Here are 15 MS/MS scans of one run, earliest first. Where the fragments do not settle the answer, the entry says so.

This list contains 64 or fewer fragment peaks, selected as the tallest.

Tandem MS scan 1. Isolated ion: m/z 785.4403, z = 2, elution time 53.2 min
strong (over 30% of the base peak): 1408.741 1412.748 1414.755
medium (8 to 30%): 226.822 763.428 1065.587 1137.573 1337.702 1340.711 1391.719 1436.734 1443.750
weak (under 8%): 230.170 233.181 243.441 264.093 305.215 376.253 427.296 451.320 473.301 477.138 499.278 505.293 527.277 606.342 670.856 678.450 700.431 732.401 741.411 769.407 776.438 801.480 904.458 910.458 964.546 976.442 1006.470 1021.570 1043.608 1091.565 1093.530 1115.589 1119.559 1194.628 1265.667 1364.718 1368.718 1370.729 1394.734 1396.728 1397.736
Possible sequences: unidentified

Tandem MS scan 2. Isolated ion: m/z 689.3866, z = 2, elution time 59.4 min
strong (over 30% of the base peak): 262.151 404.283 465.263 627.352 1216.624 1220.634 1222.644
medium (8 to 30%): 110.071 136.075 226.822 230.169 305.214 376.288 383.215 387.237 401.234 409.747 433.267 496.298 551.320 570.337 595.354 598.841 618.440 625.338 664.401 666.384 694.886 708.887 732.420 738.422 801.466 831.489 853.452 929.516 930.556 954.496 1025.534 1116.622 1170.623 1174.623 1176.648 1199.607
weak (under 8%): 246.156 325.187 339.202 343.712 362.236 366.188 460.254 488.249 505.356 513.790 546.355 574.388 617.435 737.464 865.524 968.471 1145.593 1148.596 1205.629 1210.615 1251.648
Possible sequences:
#1 (+304.21)-GALS(+27.99)AVVADSR, probability 0.90
Fragment matches:
262.15  y2+
831.49  b6+
1116.62  b9+
732.42  b5+
930.56  b7+
305.21  whole tag
362.24  b1+
546.36  b3+

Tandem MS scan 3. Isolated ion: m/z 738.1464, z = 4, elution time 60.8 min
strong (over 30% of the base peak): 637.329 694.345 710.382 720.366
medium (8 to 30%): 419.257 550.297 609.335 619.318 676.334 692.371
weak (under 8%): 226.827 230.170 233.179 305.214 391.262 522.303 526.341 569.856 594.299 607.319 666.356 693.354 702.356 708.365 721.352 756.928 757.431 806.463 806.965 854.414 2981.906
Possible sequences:
#1 (+304.21)-GK(+304.21)GTVSTESGVLNQQPYGFNTR via the M+1 peak, probability 0.55
#2 (+304.21)-GK(+304.21)GTVSTESGVLN(+0.98)QQPYGFNTR, probability 0.20
#3 (+304.21)-GK(+304.21)GTVSTESGVLNQ(+0.98)QPYGFNTR, probability 0.10
#4 (+304.21)-GK(+304.21)GTVSTESGVLNQQ(+0.98)PYGFNTR, probability 0.05
Fragment matches for the leading candidate:
854.41  y7+
757.43  b10++ isotope
756.93  b10++
806.97  b11++ isotope
806.46  b11++
305.21  whole tag
526.34  b5++
594.30  y5+
569.86  b6++

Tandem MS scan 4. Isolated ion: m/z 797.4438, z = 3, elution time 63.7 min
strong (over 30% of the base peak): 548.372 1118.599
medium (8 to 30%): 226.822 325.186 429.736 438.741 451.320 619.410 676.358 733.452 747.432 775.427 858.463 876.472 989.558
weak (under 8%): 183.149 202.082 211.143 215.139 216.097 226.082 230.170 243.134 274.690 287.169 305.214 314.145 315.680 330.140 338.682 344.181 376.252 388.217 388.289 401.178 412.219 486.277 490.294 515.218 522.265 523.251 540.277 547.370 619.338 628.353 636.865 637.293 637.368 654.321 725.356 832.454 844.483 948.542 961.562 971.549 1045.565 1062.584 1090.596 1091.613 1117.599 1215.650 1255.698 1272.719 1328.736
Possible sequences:
#1 (+304.21)-ANT(+27.99)GVTLEPINSQNAPK(+304.21), probability 0.90
Fragment matches:
548.37  y2+
1118.60  b8+
775.43  b5+
876.47  b6+
676.36  b4+
619.41  y3+
733.45  y4+
451.32  y1+
989.56  b7+
858.46  b6-H2O+
325.19  internal PIN
747.43  a5+
376.25  b1+
183.15  internal PI-CO
490.29  b2+
948.54  y6+
274.69  y2++
971.55  b7-H2O+
211.14  internal PI
305.21  whole tag
619.34  b3+
401.18  internal SQNA
412.22  internal PINS
1062.58  y7+
844.48  y5-NH3+
330.14  internal NSQ
540.28  internal PINSQ
961.56  a7+
1328.74  b10+
1272.72  y9+
215.14  internal TL
628.35  y9-NH3++
654.32  internal PINSQN
637.37  y9++ isotope
344.18  internal TLE
636.87  y9++
243.13  internal LE
1045.57  y7-NH3+
202.08  internal NS
314.15  internal QNA
1255.70  y9-NH3+
1215.65  b9+
216.10  internal SQ

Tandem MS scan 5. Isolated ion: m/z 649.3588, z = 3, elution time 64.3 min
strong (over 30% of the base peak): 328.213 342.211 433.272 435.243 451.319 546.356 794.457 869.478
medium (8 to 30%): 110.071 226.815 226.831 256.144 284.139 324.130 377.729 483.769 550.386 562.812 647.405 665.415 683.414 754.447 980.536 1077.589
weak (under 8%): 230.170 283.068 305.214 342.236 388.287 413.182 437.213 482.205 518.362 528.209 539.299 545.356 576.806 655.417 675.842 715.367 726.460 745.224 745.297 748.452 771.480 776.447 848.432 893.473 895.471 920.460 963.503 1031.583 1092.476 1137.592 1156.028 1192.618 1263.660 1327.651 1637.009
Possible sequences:
#1 (+304.21)-QLHADPWES(+27.99)VK(+304.21), probability 0.90
Fragment matches:
435.24  b5++
546.36  b2+
451.32  y1+
342.21  b3++
869.48  b5+
794.46  y4+
433.27  b1+
665.42  y3+
1077.59  y6+
110.07  immonium H
683.41  b3+
980.54  y5+
256.14  internal PW-CO
550.39  y2+
377.73  b4++
647.41  y3-H2O+
284.14  internal PW
754.45  b4+
324.13  internal HAD
483.77  b6++
518.36  a2+
776.45  y4-H2O+
413.18  internal PWE
305.21  whole tag
539.30  y6++
437.21  internal LHAD
655.42  a3+
528.21  internal DPWE
1192.62  y7+
576.81  b7++
1263.66  y8+
726.46  a4+
963.50  y5-NH3+

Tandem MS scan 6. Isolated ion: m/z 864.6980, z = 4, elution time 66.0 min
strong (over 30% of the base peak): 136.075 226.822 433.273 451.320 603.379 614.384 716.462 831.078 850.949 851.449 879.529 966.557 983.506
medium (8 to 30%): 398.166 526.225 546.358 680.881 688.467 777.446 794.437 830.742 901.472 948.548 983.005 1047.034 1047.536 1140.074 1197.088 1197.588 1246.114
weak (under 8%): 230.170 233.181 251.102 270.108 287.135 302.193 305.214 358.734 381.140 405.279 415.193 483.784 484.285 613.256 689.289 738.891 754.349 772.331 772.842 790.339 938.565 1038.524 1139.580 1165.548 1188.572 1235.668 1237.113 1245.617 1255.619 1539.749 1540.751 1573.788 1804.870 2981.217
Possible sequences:
#1 (+304.21)-QIGIYSPN(+0.98)GQQYTPQDREQVAYYK(+304.21), probability 0.95
Fragment matches:
716.46  b4+
603.38  b3+
966.56  b6+
851.45  y11++ isotope
850.95  y11++
879.53  b5+
136.08  immonium Y
614.38  y2+
433.27  b1+
983.51  y13++ isotope
451.32  y1+
901.47  y12++
1246.11  b19-H2O++
777.45  y3+
546.36  b2+
830.74  y18+++
983.01  y13++
688.47  a4+
1197.59  y17++ isotope
1047.54  y14++ isotope
398.17  internal PN(+0.98)GQ
948.55  b6-H2O+
526.23  internal PN(+0.98)GQQ
680.88  y8++
1047.03  y14++
1197.09  y17++
1245.62  y18++
1139.58  y16++
305.21  whole tag
1188.57  y17-NH3++
689.29  internal PN(+0.98)GQQY
938.57  a6+
405.28  a1+
1237.11  y18-NH3++
1038.52  y14-NH3++
251.10  internal YS
270.11  internal PN(+0.98)G
754.35  internal PQDREQ
1235.67  b9+

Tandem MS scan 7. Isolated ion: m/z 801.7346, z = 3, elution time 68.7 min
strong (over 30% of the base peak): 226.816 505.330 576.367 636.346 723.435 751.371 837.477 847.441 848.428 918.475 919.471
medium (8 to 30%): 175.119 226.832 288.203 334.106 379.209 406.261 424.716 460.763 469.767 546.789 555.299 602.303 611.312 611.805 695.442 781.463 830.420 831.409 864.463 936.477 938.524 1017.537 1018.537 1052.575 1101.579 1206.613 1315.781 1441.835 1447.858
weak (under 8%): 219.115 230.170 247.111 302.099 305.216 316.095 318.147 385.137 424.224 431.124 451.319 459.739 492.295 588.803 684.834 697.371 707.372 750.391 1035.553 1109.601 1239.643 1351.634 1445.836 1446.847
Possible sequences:
#1 (+304.21)-TVAFNTNGEM(+15.99)VAPN(+0.98)GSIGFR, probability 0.90
Fragment matches:
848.43  y8+
576.37  b3+
723.44  b4+
636.35  y6+
837.48  b5+
751.37  y7+
919.47  y9+
505.33  b2+
938.52  b6+
406.26  b1+
1018.54  y10+
334.11  internal GEM(+15.99)
424.72  y8++
830.42  y8-H2O+
379.21  y3+
175.12  y1+
1052.58  b7+
695.44  a4+
831.41  y8-NH3+
1035.55  b7-NH3+
316.10  internal GEM(+15.99)-H2O
1109.60  b8+
219.12  internal AF
492.30  y4+
1351.63  y13+
305.22  whole tag
247.11  internal M(+15.99)V
318.15  internal M(+15.99)VA

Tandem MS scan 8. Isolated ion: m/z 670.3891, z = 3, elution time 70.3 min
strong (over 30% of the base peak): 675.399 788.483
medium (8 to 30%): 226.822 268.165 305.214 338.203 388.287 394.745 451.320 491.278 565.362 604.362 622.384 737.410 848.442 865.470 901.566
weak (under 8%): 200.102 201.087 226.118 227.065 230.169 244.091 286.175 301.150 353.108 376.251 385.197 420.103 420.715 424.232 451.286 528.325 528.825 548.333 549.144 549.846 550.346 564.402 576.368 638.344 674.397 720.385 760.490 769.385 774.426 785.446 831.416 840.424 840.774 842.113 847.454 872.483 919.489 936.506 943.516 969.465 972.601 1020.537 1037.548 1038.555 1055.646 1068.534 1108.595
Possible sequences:
#1 (+304.21)-ADIAIIATAQN(+0.98)GNK(+304.21), probability 0.99
Fragment matches:
675.40  b4+
788.48  b5+
622.38  y3+
451.32  y1+
604.36  b3+
737.41  y4+
491.28  b2+
901.57  b6+
865.47  y5+
565.36  y2+
848.44  y5-NH3+
305.21  whole tag
268.17  internal IAT-H2O
972.60  b7+
760.49  a5+
936.51  y6+
1038.56  y7+ isotope
1037.55  y7+
376.25  b1+
200.10  internal AQ
720.39  y4-NH3+
548.33  y2-NH3+
1108.60  y8+
244.09  internal QN(+0.98)
301.15  internal TAQ
576.37  a3+
1055.65  b8-H2O+
286.18  internal IAT

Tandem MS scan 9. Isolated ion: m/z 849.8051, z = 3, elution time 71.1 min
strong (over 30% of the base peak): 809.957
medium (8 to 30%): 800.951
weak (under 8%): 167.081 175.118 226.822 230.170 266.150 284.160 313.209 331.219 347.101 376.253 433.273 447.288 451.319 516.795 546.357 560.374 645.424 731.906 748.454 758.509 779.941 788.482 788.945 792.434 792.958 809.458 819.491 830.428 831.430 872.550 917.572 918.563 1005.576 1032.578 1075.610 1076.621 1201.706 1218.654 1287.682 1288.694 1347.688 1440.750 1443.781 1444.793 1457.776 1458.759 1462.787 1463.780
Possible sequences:
#1 (+304.21)-QIVLNC(+57.02)GEEPS(-18.01)VVANTVK(+304.21), probability 0.25
#2 (+304.21)-QIVLNC(+57.02)GEEPSVVANT(-18.01)VK(+304.21), probability 0.05
Too few site-determining ions to place the modification firmly.
Fragment matches for the leading candidate:
645.42  b3+
758.51  b4+
451.32  y1+
819.49  y5-NH3+
546.36  b2+
1347.69  b9+
872.55  b5+
433.27  b1+
918.56  y6-NH3+
748.45  y4-NH3+
1218.65  b8+
917.57  y6-H2O+
1032.58  b6+

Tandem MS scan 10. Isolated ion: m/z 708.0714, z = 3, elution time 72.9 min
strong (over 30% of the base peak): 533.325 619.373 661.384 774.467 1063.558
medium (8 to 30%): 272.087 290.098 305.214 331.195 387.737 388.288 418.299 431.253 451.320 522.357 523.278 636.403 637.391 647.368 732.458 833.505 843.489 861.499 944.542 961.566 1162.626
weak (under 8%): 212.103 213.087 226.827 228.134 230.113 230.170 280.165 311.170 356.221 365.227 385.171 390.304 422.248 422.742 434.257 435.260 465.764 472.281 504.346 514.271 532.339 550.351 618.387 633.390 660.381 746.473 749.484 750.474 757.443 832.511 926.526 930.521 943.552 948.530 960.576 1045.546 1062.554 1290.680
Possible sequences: not identified

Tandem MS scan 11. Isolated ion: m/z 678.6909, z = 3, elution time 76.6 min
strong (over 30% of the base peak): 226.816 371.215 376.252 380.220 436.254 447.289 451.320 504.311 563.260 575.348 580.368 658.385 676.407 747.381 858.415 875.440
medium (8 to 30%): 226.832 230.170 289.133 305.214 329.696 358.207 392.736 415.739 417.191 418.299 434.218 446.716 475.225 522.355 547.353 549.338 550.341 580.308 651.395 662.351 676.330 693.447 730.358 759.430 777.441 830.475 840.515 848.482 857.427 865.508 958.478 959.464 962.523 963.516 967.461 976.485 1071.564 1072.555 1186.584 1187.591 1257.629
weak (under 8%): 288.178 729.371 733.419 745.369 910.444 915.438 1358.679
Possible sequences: no peptide assigned

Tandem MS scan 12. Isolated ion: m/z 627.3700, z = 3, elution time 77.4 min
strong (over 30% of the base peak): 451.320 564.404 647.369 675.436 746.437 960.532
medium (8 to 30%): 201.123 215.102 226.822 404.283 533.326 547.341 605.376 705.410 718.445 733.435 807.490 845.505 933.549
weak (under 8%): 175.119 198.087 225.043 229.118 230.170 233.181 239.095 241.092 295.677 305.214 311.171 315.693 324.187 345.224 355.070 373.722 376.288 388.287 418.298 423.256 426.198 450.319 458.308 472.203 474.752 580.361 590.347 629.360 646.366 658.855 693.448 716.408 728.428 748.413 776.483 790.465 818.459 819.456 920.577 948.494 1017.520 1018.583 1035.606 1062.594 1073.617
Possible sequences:
#1 (+304.21)-VEGGVVDLNT(+27.99)LK(+304.21), probability 0.90
Fragment matches:
746.44  b5+
647.37  b4+
451.32  y1+
960.53  b7+
564.40  y2+
675.44  y3-H2O+
807.49  y4+
845.51  b6+
404.28  b1+
718.45  a5+
533.33  b2+
215.10  internal VD
201.12  internal DL-CO
305.21  whole tag
590.35  b3+
790.47  y4-NH3+
693.45  y3+
376.29  a1+
229.12  internal DL
1073.62  b8+
1035.61  y6+
629.36  b4-H2O+
472.20  internal DLNT(+27.99)
728.43  b5-H2O+
920.58  y5+
1018.58  y6-NH3+

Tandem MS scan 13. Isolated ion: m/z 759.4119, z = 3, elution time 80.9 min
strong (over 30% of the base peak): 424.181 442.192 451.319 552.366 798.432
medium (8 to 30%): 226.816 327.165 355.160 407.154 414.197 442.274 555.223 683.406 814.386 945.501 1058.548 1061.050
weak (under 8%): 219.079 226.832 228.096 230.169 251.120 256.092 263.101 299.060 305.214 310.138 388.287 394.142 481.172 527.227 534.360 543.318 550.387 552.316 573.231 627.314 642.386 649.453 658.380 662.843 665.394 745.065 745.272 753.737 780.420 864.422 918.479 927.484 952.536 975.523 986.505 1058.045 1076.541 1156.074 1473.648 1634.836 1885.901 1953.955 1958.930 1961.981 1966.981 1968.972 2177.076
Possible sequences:
#1 (+304.21)-HTVFGEVVEGMDVVK(+304.21) and a sodium ion in place of a proton (+21.982 Da), position not fixed by the fragments, probability 0.90
Fragment matches:
451.32  y1+
814.39  b12++
442.27  b1+
305.21  whole tag
753.74  parent-NH3+++
649.45  y3+
662.84  b9++
550.39  y2+
543.32  b2+
975.52  b6+
1634.84  y12+
952.54  y6+
642.39  b3+

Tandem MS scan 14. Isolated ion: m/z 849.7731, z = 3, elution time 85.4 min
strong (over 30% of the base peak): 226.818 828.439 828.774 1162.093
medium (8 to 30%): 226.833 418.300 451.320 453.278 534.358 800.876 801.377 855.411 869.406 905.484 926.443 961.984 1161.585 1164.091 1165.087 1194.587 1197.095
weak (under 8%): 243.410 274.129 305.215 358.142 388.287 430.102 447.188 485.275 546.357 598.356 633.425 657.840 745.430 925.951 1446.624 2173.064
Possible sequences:
#1 (+304.21)-ITEQEAQEMVDHLVM(+15.99)K(+304.21) + a sodium ion in place of a proton (+21.982 Da) (site open), probability 0.40
Fragment matches:
828.77  parent-CH4SO+++ isotope
828.44  parent-CH4SO+++
418.30  b1+
869.41  b12++
534.36  y2-CH4SO+
451.32  y1+
905.48  b5+
598.36  y2+
925.95  b13++
633.43  y3-CH4SO+
305.22  whole tag
657.84  y8++

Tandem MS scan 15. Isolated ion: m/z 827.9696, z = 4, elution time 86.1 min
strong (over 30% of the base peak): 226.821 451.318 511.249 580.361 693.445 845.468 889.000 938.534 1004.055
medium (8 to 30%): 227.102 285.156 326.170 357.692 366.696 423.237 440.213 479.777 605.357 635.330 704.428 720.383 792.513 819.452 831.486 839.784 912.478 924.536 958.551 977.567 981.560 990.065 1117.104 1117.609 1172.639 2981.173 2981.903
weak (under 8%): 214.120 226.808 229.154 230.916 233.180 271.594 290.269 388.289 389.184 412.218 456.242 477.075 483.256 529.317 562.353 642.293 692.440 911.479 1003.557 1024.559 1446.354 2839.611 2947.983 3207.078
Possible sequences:
#1 (+304.21)-S(+27.99)NTPILVDGK(+304.21)DVMPEVNAVLEK(+304.21), probability 0.45
#2 (+304.21)-SNT(+27.99)PILVDGK(+304.21)DVMPEVNAVLEK(+304.21), probability 0.30
#3 (+304.21)-S(+27.99)NTPIIVDGK(+304.21)DVMPEVNAVLEK(+304.21), probability 0.15
Fragment matches for the leading candidate:
1004.06  b13++
693.45  y3+
580.36  y2+
451.32  y1+
938.53  b12++
845.47  b5+
889.00  b11++
511.25  internal PEVNA
635.33  b3+
958.55  b6+
440.21  internal PEVN
792.51  y4+
831.49  b10++
720.38  internal DGK(+304.21)D
227.10  internal PE
1117.61  y15-H2O++
326.17  internal PEV
704.43  internal VDGK(+304.21)
1172.64  b8+
605.36  internal DGK(+304.21)
1117.10  b15++
285.16  internal VNA
562.35  y2-H2O+
214.12  internal VN

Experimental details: Peptides were produced with trypsin as the protease. Measured on Orbitrap Fusion Lumos.